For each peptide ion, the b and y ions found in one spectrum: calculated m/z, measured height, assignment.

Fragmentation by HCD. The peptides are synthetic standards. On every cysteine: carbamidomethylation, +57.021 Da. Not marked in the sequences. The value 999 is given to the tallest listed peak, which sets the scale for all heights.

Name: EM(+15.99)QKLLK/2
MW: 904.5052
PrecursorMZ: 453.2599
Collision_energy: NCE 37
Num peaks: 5
147.113 999 y1
260.197 312 y2
373.281 189 y3
501.376 125 y4
629.434 83 y5

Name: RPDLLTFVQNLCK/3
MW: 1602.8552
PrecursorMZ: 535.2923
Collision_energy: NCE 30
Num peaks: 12
147.113 348 y1
307.143 378 y2
420.228 159 y3
482.272 520 b4
534.270 356 y4
535.803 999 b9++
595.356 400 b5
662.329 586 y5
696.404 434 b6
761.397 384 y6
843.472 564 b7
908.466 255 y7

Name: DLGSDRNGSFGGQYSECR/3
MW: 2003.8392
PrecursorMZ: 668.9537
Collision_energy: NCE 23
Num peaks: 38
175.119 34 y1
229.118 239 b2
286.140 39 b3
335.150 60 y2
357.647 89 y5++
373.172 23 b4
408.186 11 b8++
421.677 51 y6++
450.187 41 y7++
451.702 38 b9++
464.192 87 y3
478.698 73 y8++
525.236 26 b10++
551.224 372 y4
552.232 183 y9++
553.747 47 b11++
582.257 56 b12++
644.300 14 b6
646.287 197 b13++
714.288 445 y5
727.818 112 b14++
758.343 12 b7
759.331 26 y13++
771.334 14 b15++
815.364 27 b8
816.845 61 y14++
835.856 11 b16++
842.346 76 y6
860.361 95 y15++
888.871 999 y16++
899.368 92 y7
902.396 143 b9
956.389 170 y8
1049.465 87 b10
1103.458 34 y9
1106.486 54 b11
1163.508 40 b12
1291.566 23 b13

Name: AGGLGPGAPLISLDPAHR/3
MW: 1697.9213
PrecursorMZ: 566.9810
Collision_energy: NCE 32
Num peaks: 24
129.066 107 b2
175.119 184 y1
186.087 238 b3
240.638 133 y4++
298.151 42 y5++
299.171 63 b4
312.178 34 y2
356.193 87 b5
398.209 43 y7++
454.751 69 y8++
480.268 999 y4
510.267 73 b7
559.819 444 y10++
581.304 102 b8
595.295 203 y5
623.849 53 y12++
672.375 321 y13++
700.886 327 y14++
708.379 175 y6
791.441 125 b10
795.411 567 y7
908.495 195 y8
1021.579 61 y9
1118.632 388 y10

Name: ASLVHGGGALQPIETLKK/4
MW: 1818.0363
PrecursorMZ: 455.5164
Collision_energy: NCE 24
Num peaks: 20
147.113 221 y1
159.076 267 b2
275.208 51 y2
340.180 45 b8++
375.698 105 b9++
388.292 58 y3
414.763 811 y7++
432.240 147 b10++
483.612 91 y14+++
489.340 103 y4
496.270 189 b11++
516.635 193 y15+++
554.330 499 y16+++
583.340 590 y17+++
618.382 385 y5
679.352 178 b8
731.466 107 y6
750.389 248 b9
828.519 999 y7
863.473 79 b10

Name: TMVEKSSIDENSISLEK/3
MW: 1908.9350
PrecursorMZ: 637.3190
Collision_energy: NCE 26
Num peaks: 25
147.113 46 y1
233.095 310 b2
276.155 35 y2
332.164 46 b3
389.239 33 y3
476.271 164 y4
496.242 31 b9++
589.356 82 y5
617.785 9 b11++
661.301 30 b12++
676.388 120 y6
725.375 110 y13++
763.365 41 b7
789.896 186 y14++
790.430 245 y7
839.431 999 y15++
876.450 25 b8
904.951 69 y16++
919.473 78 y8
991.477 40 b9
1034.500 112 y9
1120.519 28 b10
1147.584 13 y10
1234.616 36 y11
1321.648 68 y12

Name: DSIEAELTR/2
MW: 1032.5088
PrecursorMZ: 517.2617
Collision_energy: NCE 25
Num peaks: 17
175.119 33 y1
203.066 129 b2
276.167 60 y2
316.150 93 b3
359.690 7 y6++
389.251 95 y3
416.232 205 y7++
445.193 87 b4
459.748 13 y8++
516.230 27 b5
518.293 209 y4
589.330 641 y5
645.273 16 b6
718.373 999 y6
758.357 5 b7
831.457 168 y7
859.404 5 b8

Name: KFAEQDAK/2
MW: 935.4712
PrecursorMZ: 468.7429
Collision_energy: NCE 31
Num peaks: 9
147.113 390 y1
218.150 663 y2
333.177 127 y3
461.235 128 y4
590.278 159 y5
661.315 794 y6
719.336 377 b6
790.373 65 b7
808.384 999 y7

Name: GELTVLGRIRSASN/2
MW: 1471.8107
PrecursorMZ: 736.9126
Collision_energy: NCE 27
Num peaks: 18
133.061 79 y1
187.071 45 b2
220.093 82 y2
300.155 75 b3
401.203 132 b4
487.281 22 y9++
500.271 85 b5
534.263 31 y5
536.815 45 y10++
548.335 236 b10++
591.851 70 b11++
613.356 59 b6
627.370 55 b12++
643.881 999 y12++
647.347 88 y6
670.886 393 b13++
826.478 59 b8
973.554 29 y9

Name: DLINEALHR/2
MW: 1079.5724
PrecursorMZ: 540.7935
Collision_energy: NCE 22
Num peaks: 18
175.119 128 y1
229.118 637 b2
312.178 224 y2
313.174 19 y5++
342.202 242 b3
370.196 186 y6++
425.262 158 y3
426.738 867 y7++
456.245 54 b4
483.280 208 y8++
496.299 315 y4
585.288 102 b5
625.342 239 y5
656.325 78 b6
739.385 999 y6
769.409 53 b7
852.469 290 y7
906.468 71 b8